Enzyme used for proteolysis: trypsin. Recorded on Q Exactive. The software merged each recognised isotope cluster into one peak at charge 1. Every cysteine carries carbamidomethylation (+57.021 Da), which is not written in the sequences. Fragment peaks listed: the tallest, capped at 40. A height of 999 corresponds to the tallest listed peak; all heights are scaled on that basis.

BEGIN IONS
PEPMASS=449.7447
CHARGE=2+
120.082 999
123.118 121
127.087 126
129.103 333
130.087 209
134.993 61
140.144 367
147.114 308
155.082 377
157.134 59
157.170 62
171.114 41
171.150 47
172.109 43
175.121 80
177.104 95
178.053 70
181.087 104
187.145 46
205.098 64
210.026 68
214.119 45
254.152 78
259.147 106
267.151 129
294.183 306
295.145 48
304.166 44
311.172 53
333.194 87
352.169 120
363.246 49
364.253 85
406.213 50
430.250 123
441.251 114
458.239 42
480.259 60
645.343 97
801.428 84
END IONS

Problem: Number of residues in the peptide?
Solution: Residues: 8.

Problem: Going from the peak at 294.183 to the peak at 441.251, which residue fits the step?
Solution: Between the peaks lies a gap of 147.068, matching phenylalanine (F), for which the residue mass is 147.068.

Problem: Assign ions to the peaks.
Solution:
  120.082 imm F
  155.082 b2
  129.103 y1-H2O
  147.114 y1
  294.183 y2
  130.087 y1-NH3
  267.151 int(FF-CO)
  127.087 a2
  430.250 a5
  352.169 int(GFF)
  441.251 y3
  645.343 y5
  177.104 int(GF-CO)
  801.428 y7
  254.152 b3
  205.098 int(GF)
  311.172 b4
  295.145 int(FF)
  214.119 int(GVG)
  304.166 int(VGF)
  458.239 b5

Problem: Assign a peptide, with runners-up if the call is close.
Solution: PGVGFFFK - 99%